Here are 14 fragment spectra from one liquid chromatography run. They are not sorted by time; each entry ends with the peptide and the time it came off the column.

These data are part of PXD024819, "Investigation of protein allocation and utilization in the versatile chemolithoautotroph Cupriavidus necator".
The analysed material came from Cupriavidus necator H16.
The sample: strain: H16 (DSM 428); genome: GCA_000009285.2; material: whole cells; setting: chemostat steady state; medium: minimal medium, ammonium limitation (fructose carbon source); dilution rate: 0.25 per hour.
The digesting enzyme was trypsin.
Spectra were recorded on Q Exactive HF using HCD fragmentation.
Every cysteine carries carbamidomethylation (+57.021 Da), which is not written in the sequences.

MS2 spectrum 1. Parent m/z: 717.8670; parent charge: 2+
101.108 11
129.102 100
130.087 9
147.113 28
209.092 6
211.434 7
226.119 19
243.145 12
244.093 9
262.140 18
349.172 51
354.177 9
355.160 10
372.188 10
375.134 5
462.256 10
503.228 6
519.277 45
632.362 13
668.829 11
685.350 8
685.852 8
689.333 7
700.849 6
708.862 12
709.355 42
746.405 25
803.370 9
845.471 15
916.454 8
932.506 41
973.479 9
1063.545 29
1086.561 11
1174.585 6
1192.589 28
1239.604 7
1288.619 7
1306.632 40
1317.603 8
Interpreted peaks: y1 +K (147.113) | y2 +D (262.140) | y3 +S (349.172) | y4 +I (462.256) | y5 +G (519.277) | y6 +I (632.362) | y7 +N (746.405) | y8 +V (845.471) | y9 +S (932.506) | y10 +M (1063.545) | y11 +E (1192.589) | y12 +N (1306.632) | b2 +KN (243.145) | b3 +E (372.188) | b4 +M (503.228) | b6 +SV (689.333) | b7 +N (803.370) | b8 +I (916.454) | b9 +G (973.479) | b10 +I (1086.561) | b12 +SD (1288.619) | y1-H2O (129.102) | y1-NH3 (130.087) | y11-H2O (1174.585) | b2-NH3 (226.119) | b3-H2O (354.177) | b3-NH3 (355.160) | a1 (101.108) | p-H2O^2+ (708.862) | p-NH3^2+ (709.355) | internal NE (244.093) | internal NEM (375.134)
Proposed sequence: KNEMSVNIGISDK - 99%
Recorded at 30.4 min

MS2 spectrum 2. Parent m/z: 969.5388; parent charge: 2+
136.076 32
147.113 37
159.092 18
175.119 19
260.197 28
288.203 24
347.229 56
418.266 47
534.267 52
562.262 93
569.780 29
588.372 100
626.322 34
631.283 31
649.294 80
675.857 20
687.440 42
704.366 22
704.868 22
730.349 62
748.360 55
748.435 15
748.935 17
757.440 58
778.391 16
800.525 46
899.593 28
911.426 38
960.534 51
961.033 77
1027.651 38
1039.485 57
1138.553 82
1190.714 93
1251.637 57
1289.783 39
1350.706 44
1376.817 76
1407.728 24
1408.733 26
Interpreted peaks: y1 +K (147.113) | y2 +I (260.197) | y3 +S (347.229) | y4 +A (418.266) | y6 +GL (588.372) | y7 +V (687.440) | y8 +L (800.525) | y9 +V (899.593) | y10 +Q (1027.651) | y11 +Y (1190.714) | y12 +V (1289.783) | y13 +S (1376.817) | y14^2+ +H (757.440) | b5 (562.262) | b6 +S (649.294) | b7 +V (748.360) | b8 +Y (911.426) | b9 +Q (1039.485) | b10 +V (1138.553) | b10^2+ (569.780) | b11 +L (1251.637) | b11^2+ (626.322) | b12 +V (1350.706) | b12^2+ (675.857) | b13 +G (1407.728) | b13^2+ (704.366) | y14-H2O^2+ (748.435) | b6-H2O (631.283) | b7-H2O (730.349) | a5 (534.267) | p-H2O^2+ (960.534) | p-NH3^2+ (961.033) | imm Y (136.076) | b13^2+ isotope (704.868) | y14-H2O^2+ isotope (748.935) | b13 isotope (1408.733)
Proposed sequence: (pyro)-QALEHSVYQVLVGLASIK - 99%
Recorded at 76.3 min

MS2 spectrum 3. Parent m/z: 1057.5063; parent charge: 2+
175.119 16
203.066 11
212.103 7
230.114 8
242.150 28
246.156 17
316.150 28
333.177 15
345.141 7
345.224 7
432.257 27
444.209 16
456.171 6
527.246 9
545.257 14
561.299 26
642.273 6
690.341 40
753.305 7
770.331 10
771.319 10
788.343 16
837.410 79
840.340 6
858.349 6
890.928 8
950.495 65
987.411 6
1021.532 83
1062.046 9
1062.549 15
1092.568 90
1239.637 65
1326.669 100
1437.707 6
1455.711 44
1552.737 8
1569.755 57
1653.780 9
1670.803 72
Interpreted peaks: y1 +R (175.119) | y2 +A (246.156) | y3 +V (345.224) | y4 +S (432.257) | y5 +E (561.299) | y6 +E (690.341) | y7 +F (837.410) | y8 +L (950.495) | y9 +A (1021.532) | y10 +A (1092.568) | y11 +F (1239.637) | y12 +S (1326.669) | y13 +E (1455.711) | y14 +N (1569.755) | y15 +T (1670.803) | b2 +SD (203.066) | b3 +L (316.150) | b4 +Q (444.209) | b5 +T (545.257) | b7 +NE (788.343) | y13-H2O (1437.707) | y14-NH3 (1552.737) | y15-NH3 (1653.780) | y16-H2O^2+ (890.928) | b5-H2O (527.246) | b6-NH3 (642.273) | b7-H2O (770.331) | b7-NH3 (771.319) | b8-NH3 (858.349) | internal QT-H2O (212.103) | internal QT (230.114) | internal LQ (242.150) | internal TNE (345.141)
Proposed sequence: SDLQTNESFAALFEESVAR - 99%
Recorded at 61.5 min

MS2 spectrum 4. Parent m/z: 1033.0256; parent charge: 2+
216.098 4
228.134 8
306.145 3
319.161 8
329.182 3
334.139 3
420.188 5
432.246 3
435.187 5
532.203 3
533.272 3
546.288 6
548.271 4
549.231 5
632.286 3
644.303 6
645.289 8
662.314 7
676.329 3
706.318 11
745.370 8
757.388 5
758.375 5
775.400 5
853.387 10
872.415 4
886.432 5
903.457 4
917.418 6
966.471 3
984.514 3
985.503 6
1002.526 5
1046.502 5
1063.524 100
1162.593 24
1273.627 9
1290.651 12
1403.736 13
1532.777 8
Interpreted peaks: y3 +GDK (319.161) | y4 +I (432.246) | y5 +N (546.288) | y6 +C (706.318) | y7 +F (853.387) | y8 +L (966.471) | y9 +P (1063.524) | y10 +V (1162.593) | y11 +Q (1290.651) | y12 +L (1403.736) | y13 +E (1532.777) | b2 +IN (228.134) | b3 +T (329.182) | b5 +GF (533.272) | b6 +E (662.314) | b7 +L (775.400) | b8 +Q (903.457) | b9 +V (1002.526) | y9-NH3 (1046.502) | y11-NH3 (1273.627) | b6-H2O (644.303) | b6-NH3 (645.289) | b7-H2O (757.388) | b7-NH3 (758.375) | b8-NH3 (886.432) | b9-H2O (984.514) | b9-NH3 (985.503) | internal NT (216.098) | internal TGF (306.145) | internal GFE (334.139) | internal NTGF (420.188) | internal TGFE (435.187) | internal PLFCN (632.286) | internal PLFCNI (745.370)
Proposed sequence: INTGFELQVPLFCNIGDK - 99%
Recorded at 63.9 min

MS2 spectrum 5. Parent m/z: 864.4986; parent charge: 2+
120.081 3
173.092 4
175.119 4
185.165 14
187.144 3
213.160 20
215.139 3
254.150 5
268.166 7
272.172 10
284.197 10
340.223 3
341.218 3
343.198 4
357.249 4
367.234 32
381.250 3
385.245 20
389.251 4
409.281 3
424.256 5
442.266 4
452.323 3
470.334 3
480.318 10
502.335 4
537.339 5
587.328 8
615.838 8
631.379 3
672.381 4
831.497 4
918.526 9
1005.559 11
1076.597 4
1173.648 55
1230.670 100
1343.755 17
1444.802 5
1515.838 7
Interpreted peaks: y1 +R (175.119) | y3 +LT (389.251) | y4 +I (502.335) | y5 +E (631.379) | y7 +SL (831.497) | y8 +S (918.526) | y9 +S (1005.559) | y10 +A (1076.597) | y11 +P (1173.648) | y11^2+ (587.328) | y12 +G (1230.670) | y12^2+ (615.838) | y13 +I (1343.755) | y13^2+ (672.381) | y14 +T (1444.802) | y15 +A (1515.838) | b2 +IV (213.160) | b3 +A (284.197) | b4 +T (385.245) | b4-H2O (367.234) | b5-H2O (480.318) | b6-H2O (537.339) | a2 (185.165) | a4 (357.249) | internal AT (173.092) | internal TI-CO (187.144) | internal TI (215.139) | internal IGP (268.166) | internal ATIG (343.198)
Proposed sequence: IVATIGPASSSLEILTR - 99%
Recorded at 53.7 min

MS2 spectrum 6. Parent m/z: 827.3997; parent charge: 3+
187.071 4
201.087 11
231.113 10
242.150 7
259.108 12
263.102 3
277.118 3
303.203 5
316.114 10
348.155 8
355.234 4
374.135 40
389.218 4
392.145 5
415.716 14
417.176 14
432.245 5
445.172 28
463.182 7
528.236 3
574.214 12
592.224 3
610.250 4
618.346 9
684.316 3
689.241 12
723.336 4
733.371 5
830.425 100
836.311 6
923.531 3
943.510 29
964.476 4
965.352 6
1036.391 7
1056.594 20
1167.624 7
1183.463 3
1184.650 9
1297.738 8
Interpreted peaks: y3 +GVK (303.203) | y4 +E (432.245) | y6 +SV (618.346) | y7 +D (733.371) | y8 +P (830.425) | y8^2+ (415.716) | y9 +L (943.510) | y10 +L (1056.594) | y11 +Q (1184.650) | y12 +L (1297.738) | b2 +(pyro)-QF (259.108) | b3 +D (374.135) | b4 +A (445.172) | b5 +E (574.214) | b6 +D (689.241) | b7 +F (836.311) | b8 +E (965.352) | b9 +A (1036.391) | b10 +F (1183.463) | y11-NH3 (1167.624) | a2 (231.113) | a4 (417.176) | internal DA (187.071) | internal AE (201.087) | internal LQ (242.150) | internal FD (263.102) | internal FE (277.118) | internal DAE (316.114) | internal FEA (348.155) | internal LQL (355.234) | internal FLQ (389.218) | internal EDF (392.145) | internal FDAE (463.182)
Proposed sequence: (pyro)-QFDAEDFEAFLQLLPDSVEGVK - 99%
Recorded at 95.5 min

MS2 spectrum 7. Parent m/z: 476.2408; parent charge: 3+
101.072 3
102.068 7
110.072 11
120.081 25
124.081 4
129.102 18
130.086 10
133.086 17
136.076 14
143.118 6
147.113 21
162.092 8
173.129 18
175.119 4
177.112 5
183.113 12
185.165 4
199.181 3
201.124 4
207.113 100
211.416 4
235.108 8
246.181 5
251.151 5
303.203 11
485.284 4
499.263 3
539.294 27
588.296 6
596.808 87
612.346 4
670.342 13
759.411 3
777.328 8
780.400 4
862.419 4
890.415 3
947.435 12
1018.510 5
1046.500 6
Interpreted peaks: y1 +K (147.113) | y2 +V (246.181) | y3 +G (303.203) | y10^2+ (539.294) | y11^2+ +D (596.808) | y12^2+ +F (670.342) | b2 +SF (235.108) | y1-H2O (129.102) | y1-NH3 (130.086) | y11-NH3^2+ (588.296) | a2 (207.113) | imm F (120.081) | imm Y (136.076)
Proposed sequence: SFDGRGNYNIGVK - 99%
Recorded at 27.6 min

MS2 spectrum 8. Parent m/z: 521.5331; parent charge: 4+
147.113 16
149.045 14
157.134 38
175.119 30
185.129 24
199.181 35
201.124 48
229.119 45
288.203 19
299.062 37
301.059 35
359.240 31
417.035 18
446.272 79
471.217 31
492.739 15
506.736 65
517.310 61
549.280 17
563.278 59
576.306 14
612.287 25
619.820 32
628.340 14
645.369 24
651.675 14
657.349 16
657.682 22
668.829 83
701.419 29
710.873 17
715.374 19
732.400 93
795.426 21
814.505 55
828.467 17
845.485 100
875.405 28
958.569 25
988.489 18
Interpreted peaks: y1 +R (175.119) | y2 +L (288.203) | y3 +A (359.240) | y4 +S (446.272) | y5 +A (517.310) | y6 +Q (645.369) | y7 +S (732.400) | y8 +L (845.485) | y9 +I (958.569) | y14^2+ (795.426) | y15^3+ +H (576.306) | y18^3+ +ATA (657.349) | b2 +IA (185.129) | b9 (988.489) | b10^2+ +H (563.278) | b11^2+ +I (619.820) | y6-NH3 (628.340) | y7-NH3 (715.374) | b13-H2O^2+ (710.873) | a2 (157.134) | internal LS (201.124) | y18^3+ isotope (657.682)
Proposed sequence: IATAHFFAEHILSQASALR - 99%
Recorded at 47.4 min

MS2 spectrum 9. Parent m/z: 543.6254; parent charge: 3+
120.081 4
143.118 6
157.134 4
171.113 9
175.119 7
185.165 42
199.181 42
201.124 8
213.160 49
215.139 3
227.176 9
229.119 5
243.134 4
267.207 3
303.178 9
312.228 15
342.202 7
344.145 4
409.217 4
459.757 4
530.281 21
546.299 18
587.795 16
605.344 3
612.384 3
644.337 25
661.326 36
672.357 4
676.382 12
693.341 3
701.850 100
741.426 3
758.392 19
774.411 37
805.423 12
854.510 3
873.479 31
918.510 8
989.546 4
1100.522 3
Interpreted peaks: y1 +R (175.119) | y2 +Q (303.178) | y7^2+ (409.217) | y9^2+ +IE (530.281) | y10^2+ +D (587.795) | y11^2+ +I (644.337) | y12^2+ +D (701.850) | y13^2+ +I (758.392) | b2 +LI (227.176) | b3 +D (342.202) | y12-NH3^2+ (693.341) | a2 (199.181) | internal ID-CO (201.124) | internal IE-CO (215.139) | internal ID (229.119) | internal IE (243.134) | internal DID (344.145)
Proposed sequence: LIDIDIETAGREQR - 99%
Likely interfering peptide: VLVIDGGGSLR, charge 2, m/z 543.32; its peaks: b2 (213.160) | b3 (312.228) | y6 (546.299) | y7 (661.326) | y8 (774.411) | y9 (873.479)
Recorded at 37.9 min

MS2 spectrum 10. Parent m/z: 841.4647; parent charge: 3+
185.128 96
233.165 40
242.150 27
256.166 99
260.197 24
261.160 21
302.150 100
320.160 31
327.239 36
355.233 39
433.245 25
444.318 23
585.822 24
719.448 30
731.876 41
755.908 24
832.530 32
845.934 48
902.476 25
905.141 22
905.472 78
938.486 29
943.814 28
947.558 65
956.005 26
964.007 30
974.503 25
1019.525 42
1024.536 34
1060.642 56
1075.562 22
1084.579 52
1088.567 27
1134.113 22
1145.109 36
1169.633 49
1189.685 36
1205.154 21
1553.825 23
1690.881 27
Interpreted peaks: y2 +IK (260.197) | y4 +AL (444.318) | y6 +FQ (719.448) | y7 +L (832.530) | y8 +D (947.558) | y9 +I (1060.642) | y10 +E (1189.685) | y13 +SNY (1553.825) | y16^2+ +HVH (964.007) | y18^2+ +LQ (1084.579) | y19^2+ +V (1134.113) | y20^2+ +A (1169.633) | y21^2+ +A (1205.154) | b2 +IA (185.128) | b3 +A (256.166) | b4 +V (355.233) | b11^2+ (585.822) | b13^2+ +YE (731.876) | b15^2+ +ID (845.934) | b16^2+ +L (902.476) | b19^2+ +FQA (1075.562) | y17-NH3^2+ (1019.525) | a4 (327.239) | internal LF-CO (233.165) | internal LQ (242.150) | internal LF (261.160)
Proposed sequence: IAAVLQHVHSNYEIDLFQALIK - 99%
Recorded at 56.2 min

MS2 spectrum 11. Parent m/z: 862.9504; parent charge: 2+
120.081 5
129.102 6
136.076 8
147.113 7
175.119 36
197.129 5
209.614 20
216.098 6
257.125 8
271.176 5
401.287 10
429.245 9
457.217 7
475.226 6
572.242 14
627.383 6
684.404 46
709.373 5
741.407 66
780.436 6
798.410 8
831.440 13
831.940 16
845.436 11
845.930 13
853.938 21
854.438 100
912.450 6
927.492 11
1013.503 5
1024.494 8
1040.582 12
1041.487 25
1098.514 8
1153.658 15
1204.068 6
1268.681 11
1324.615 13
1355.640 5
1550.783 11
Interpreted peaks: y1 +R (175.119) | y3 +IL (401.287) | y5 +PE (627.383) | y6 +G (684.404) | y8 +NE (927.492) | y9 +L (1040.582) | y10 +I (1153.658) | y11 +D (1268.681) | y13^2+ +GR (741.407) | b4 (457.217) | b5 +D (572.242) | b7 +IL (798.410) | b8 +N (912.450) | b9 +E (1041.487) | b10 +G (1098.514) | b12 +PE (1324.615) | b14 +IL (1550.783) | y2-NH3 (271.176) | a2 (216.098) | a9 (1013.503) | p-H2O^2+ (853.938) | p-NH3^2+ (854.438)
Proposed sequence: NEGRDILNEGPEILR - 99%
Recorded at 40.0 min

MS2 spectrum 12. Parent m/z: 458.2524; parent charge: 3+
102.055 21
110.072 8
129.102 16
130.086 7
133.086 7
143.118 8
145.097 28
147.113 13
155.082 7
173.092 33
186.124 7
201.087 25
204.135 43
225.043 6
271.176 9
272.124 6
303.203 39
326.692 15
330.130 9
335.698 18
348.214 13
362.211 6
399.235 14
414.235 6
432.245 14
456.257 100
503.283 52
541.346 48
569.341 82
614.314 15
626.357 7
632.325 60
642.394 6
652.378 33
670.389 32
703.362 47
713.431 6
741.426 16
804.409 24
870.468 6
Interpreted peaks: y1 +K (147.113) | y2 +G (204.135) | y3 +V (303.203) | y4 +E (432.245) | y5 +A (503.283) | y6 +E (632.325) | y7 +A (703.362) | y8 +T (804.409) | b3 +RIE (399.235) | b4 +G (456.257) | b5 +I (569.341) | b6 +T (670.389) | b6^2+ (335.698) | b7 +A (741.426) | b8 +E (870.468) | y1-H2O (129.102) | y1-NH3 (130.086) | y2-H2O (186.124) | y4-H2O (414.235) | y6-H2O (614.314) | b6-H2O (652.378) | b6-H2O^2+ (326.692) | b7-H2O^2+ (362.211) | a5 (541.346) | a6 (642.394) | a7 (713.431) | internal TA-CO (145.097) | internal TA-H2O (155.082) | internal TA (173.092) | internal AE (201.087) | internal AEA (272.124) | internal EAE (330.130) | imm E (102.055)
Proposed sequence: RIEGITAEAEVGK - 99%
Recorded at 26.2 min

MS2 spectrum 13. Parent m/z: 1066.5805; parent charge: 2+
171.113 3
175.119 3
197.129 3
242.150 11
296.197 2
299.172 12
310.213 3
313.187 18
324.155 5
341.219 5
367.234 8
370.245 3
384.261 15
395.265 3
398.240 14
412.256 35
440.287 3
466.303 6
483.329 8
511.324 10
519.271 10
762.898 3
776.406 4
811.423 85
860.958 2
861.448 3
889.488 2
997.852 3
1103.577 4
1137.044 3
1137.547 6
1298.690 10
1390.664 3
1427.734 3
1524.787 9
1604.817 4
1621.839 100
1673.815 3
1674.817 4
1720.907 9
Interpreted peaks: y1 +R (175.119) | y4 +ACI (519.271) | y11 (1298.690) | y12 +E (1427.734) | y13 +P (1524.787) | y13^2+ (762.898) | y14 +P (1621.839) | y14^2+ (811.423) | y15 +V (1720.907) | y15^2+ (860.958) | b2 +GI (171.113) | b3 +A (242.150) | b4 +A (313.187) | b5 +V (412.256) | b6 +V (511.324) | y14-NH3 (1604.817) | a5 (384.261) | a6 (483.329) | internal VP (197.129) | internal VVP (296.197) | internal PPE (324.155) | internal VQL (341.219) | internal AVVP (367.234)
Proposed sequence: GIAAVVPPEPVQLQVDACIR - 99%
Recorded at 54.2 min

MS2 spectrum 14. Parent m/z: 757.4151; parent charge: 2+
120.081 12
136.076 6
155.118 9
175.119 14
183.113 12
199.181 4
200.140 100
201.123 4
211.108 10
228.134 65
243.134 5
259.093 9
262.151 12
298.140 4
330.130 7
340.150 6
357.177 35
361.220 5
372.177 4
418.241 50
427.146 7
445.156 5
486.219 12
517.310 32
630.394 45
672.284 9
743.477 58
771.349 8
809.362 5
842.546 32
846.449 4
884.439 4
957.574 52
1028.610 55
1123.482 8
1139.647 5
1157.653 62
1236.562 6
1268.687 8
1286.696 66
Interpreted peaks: y1 +R (175.119) | y2 +S (262.151) | y3 +V (361.220) | y4 +G (418.241) | y5 +V (517.310) | y6 +L (630.394) | y7 +I (743.477) | y8 +V (842.546) | y9 +D (957.574) | y10 +A (1028.610) | y11 +E (1157.653) | y12 +E (1286.696) | b2 +NL (228.134) | b3 +E (357.177) | b4 +E (486.219) | b6 +AD (672.284) | b7 +V (771.349) | b8 +I (884.439) | y11-H2O (1139.647) | y12-H2O (1268.687) | b2-NH3 (211.108) | b3-NH3 (340.150) | a2 (200.140) | internal LE (243.134) | internal EE (259.093) | internal EEA (330.130) | internal LEE (372.177) | internal EEAD (445.156)
Proposed sequence: NLEEADVILVGVSR - 99%
Recorded at 51.7 min